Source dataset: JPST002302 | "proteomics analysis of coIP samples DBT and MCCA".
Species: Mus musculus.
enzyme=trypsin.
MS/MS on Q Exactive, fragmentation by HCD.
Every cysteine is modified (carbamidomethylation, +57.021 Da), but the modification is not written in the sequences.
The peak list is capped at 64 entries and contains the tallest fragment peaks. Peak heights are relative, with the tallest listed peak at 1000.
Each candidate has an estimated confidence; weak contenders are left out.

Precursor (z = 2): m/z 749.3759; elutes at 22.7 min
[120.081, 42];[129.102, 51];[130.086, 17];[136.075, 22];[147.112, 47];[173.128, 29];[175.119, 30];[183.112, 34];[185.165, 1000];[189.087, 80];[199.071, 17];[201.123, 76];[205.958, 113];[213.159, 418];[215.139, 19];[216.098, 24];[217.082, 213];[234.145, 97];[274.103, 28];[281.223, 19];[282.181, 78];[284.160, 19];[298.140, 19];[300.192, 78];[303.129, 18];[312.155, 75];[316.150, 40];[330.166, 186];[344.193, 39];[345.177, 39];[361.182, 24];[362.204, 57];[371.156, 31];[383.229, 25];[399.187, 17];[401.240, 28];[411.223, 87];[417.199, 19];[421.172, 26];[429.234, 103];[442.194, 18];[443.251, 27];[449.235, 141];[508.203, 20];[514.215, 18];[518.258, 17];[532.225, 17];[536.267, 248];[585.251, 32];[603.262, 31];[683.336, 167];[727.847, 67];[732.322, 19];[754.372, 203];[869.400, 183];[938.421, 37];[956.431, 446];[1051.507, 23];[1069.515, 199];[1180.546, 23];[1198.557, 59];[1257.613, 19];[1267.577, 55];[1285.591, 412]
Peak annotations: {"147.112": "y1", "234.145": "y2", "362.204": "y3", "449.235": "y4", "536.267": "y5", "683.336": "y6", "754.372": "y7", "869.400": "y8", "956.431": "y9", "1069.515": "y10", "1198.557": "y11", "1285.591": "y12", "213.159": "b2", "300.192": "b3", "429.234": "b4", "129.102": "y1-H2O", "130.086": "y1-NH3", "344.193": "y3-H2O", "345.177": "y3-NH3", "518.258": "y5-H2O", "938.421": "y9-H2O", "1051.507": "y10-H2O", "1180.546": "y11-H2O", "1267.577": "y12-H2O", "282.181": "b3-H2O", "411.223": "b4-H2O", "185.165": "a2", "401.240": "a4", "173.128": "internal IS-CO", "183.112": "internal IS-H2O", "189.087": "internal SE-CO", "199.071": "internal SE-H2O", "201.123": "internal IS", "216.098": "internal SQ", "217.082": "internal SE", "274.103": "internal SDA", "298.140": "internal LSD-H2O", "303.129": "internal SSQ", "312.155": "internal ISE-H2O", "316.150": "internal LSD", "330.166": "internal ISE", "417.199": "internal SELS", "421.172": "internal SDAF", "443.251": "internal ISEL", "120.081": "imm(F)"}
Match: VISELSDAFSSQSK - 0.99
Formula: C64H104N16O25
Monoisotopic mass: 1496.7359 Da
Precursor mass error: +0.9 ppm
Matched intensity: 90%
Backbone bonds with an ion: 12 of 13
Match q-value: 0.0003
Protein match: Sorbin and SH3 domain containing 1 (Sorbs1, A0A5F8MPJ2)
Residues whose order the peaks leave open: V1-I2